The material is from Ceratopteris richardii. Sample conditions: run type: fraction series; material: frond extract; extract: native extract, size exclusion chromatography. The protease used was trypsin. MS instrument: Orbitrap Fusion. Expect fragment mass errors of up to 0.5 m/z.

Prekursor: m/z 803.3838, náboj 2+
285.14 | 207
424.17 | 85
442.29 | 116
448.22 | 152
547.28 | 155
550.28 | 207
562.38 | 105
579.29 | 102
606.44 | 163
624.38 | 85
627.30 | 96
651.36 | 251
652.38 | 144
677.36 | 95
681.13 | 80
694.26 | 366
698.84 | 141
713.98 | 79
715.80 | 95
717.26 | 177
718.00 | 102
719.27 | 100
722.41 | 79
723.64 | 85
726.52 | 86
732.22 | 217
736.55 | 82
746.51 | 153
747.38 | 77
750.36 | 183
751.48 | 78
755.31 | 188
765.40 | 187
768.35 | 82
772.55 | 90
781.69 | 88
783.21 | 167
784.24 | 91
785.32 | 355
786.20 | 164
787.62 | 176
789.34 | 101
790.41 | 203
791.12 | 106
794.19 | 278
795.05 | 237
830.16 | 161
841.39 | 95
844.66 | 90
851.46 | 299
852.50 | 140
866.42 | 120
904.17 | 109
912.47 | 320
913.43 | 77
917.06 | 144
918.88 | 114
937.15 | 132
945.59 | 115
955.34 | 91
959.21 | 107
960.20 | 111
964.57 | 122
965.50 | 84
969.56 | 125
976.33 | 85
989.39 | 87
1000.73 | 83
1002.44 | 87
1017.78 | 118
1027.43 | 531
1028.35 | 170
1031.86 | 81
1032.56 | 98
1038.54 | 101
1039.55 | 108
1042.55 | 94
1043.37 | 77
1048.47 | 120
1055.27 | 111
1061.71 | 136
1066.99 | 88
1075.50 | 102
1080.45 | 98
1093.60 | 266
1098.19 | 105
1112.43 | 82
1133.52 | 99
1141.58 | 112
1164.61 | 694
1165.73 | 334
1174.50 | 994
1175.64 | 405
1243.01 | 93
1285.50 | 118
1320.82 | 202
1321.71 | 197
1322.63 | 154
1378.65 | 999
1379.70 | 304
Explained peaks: 448.22 y4 | 547.28 y5 +V | 765.40 y7 +AF | 912.47 y8 +F | 1027.43 y9 +D | 1174.50 y10 +F | 1378.65 y12 +GF | 746.51 y13++ +L | 285.14 b3 +NLG | 579.29 b5 +FF | 841.39 b7 +DF | 1141.58 b10-NH3 | 677.36 b6-NH3 or y6-NH3 | 694.26 y6 or b6 | 913.43 y8 iso1 | 1028.35 y9 iso1 | 1175.64 y10 iso1 | 1379.70 y12 iso1
Best hit: NLGFFDFAFVDADK
Match probability: 0.99
Next best: nothing close
Monoisotopic mass: 1604.7511 Da; Mass error: +1.2 ppm; Explained intensity: 32%; Cleavages seen: 9 of 13; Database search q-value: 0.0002; Protein's organism: Ceratopteris richardii; Order taken from the database: A8-F9, D11-K14